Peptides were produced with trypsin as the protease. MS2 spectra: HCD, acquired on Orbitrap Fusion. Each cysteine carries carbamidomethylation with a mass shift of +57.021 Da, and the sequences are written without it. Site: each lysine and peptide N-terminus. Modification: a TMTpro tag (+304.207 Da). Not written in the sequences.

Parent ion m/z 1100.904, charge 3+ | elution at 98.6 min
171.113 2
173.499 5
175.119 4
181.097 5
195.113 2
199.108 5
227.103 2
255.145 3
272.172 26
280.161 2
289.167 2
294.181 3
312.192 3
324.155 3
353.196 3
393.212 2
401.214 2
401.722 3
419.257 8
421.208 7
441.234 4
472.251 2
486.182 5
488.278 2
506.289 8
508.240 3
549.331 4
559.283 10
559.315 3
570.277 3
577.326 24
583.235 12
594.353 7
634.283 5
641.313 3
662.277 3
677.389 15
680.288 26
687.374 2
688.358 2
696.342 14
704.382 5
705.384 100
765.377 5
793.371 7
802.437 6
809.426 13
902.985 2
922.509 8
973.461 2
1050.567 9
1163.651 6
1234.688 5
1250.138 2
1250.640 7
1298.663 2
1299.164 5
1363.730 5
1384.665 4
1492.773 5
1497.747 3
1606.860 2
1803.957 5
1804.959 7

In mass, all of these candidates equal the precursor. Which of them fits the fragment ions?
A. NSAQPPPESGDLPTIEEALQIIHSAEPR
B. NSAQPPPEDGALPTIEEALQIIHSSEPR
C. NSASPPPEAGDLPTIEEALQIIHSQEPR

A, namely NSAQPPPESGDLPTIEEALQIIHSAEPR.

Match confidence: 99%
Peak assignments: internal-PT-CO 171.113, y1 175.119, internal-PT-H2O 181.097, internal-PP 195.113, internal-PT 199.108, internal-PE 227.103, y2-NH3 255.145, y2 272.172, internal-LPT-H2O 294.181, internal-LPT 312.192, internal-PPE 324.155, y3 401.214, b1 419.257, internal-PPPE 421.208, internal-PTIE 441.234, y4 472.251, internal-PESGD 486.182, b2-H2O 488.278, b2 506.289, internal-PPPES 508.240, a3 549.331, y5 559.283, b3-H2O 559.315, internal-PTIEE 570.277, b3 577.326, internal-PPESGD 583.235, internal-PTIEEA 641.313, a4 677.389, b4-H2O 687.374, b4-NH3 688.358, y6 696.342, b4 705.384, b5 802.437, y7 809.426, y8 922.509, y9 1050.567, y10 1163.651, y11 1234.688, y23++ 1250.138, y24++ 1298.663, y24++ 13C 1299.164, y12 1363.730, b11 1384.665, y13 1492.773, b12 1497.747, y16 1803.957, y16 13C 1804.959